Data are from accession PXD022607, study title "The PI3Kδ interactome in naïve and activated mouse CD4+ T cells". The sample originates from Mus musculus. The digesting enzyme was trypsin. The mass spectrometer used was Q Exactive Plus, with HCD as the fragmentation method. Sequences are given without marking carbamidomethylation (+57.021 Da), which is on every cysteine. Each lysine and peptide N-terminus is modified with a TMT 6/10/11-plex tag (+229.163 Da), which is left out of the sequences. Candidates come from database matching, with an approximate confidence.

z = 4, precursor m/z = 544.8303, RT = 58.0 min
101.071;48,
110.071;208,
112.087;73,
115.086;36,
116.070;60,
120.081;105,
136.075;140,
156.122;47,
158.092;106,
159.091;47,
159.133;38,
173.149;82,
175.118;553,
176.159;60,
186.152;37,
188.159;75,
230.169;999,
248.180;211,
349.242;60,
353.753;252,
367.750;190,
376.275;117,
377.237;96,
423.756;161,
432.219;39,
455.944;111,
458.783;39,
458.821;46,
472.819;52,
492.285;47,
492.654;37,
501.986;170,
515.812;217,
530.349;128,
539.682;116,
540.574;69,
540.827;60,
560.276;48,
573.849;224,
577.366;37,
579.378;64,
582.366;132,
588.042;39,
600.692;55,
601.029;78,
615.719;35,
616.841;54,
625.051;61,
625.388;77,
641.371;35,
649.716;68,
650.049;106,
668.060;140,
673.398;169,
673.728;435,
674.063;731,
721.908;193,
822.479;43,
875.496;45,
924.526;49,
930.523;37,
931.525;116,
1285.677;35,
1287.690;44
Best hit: FKPLSDKIQQER 0.99
Intensity explained: 48%
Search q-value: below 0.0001
Source protein: Replication factor C subunit 4 (Rfc4, Q99J62)
Protein positions: 199-210
Taxon: Mus musculus
Annotation:
101.071;48 "imm(Q)",
110.071;208 "?",
112.087;73 "imm(R-NH3)",
115.086;36 "?",
116.070;60 "?",
120.081;105 "imm(F)",
136.075;140 "?",
156.122;47 "?",
158.092;106 "y(1)-NH3",
159.091;47 "?",
159.133;38 "?",
173.149;82 "?",
175.118;553 "y(1)",
176.159;60 "?",
186.152;37 "?",
188.159;75 "?",
230.169;999 "cleaved tag",
248.180;211 "?",
349.242;60 "a(1)",
353.753;252 "?",
367.750;190 "b(2)^2+",
376.275;117 "?",
377.237;96 "b(1)",
423.756;161 "?",
432.219;39 "y(3)",
455.944;111 "?",
458.783;39 "?",
458.821;46 "?",
472.819;52 "b(4)^2+",
492.285;47 "?",
492.654;37 "?",
501.986;170 "b(7)^3+",
515.812;217 "y(6)^2+",
530.349;128 "?",
539.682;116 "b(8)^3+",
540.574;69 "prec-NH3^4+",
540.827;60 "prec-NH3^4+ 13C",
560.276;48 "y(4)",
573.849;224 "b(6)^2+",
577.366;37 "?",
579.378;64 "?",
582.366;132 "b(9)^3+",
588.042;39 "?",
600.692;55 "y(11)^3+",
601.029;78 "y(11)^3+ 13C",
615.719;35 "?",
616.841;54 "y(8)^2+",
625.051;61 "b(10)^3+",
625.388;77 "b(10)^3+ 13C",
641.371;35 "?",
649.716;68 "?",
650.049;106 "?",
668.060;140 "?",
673.398;169 "?",
673.728;435 "?",
674.063;731 "?",
721.908;193 "y(10)^2+",
822.479;43 "?",
875.496;45 "?",
924.526;49 "?",
930.523;37 "?",
931.525;116 "?",
1285.677;35 "?",
1287.690;44 "?"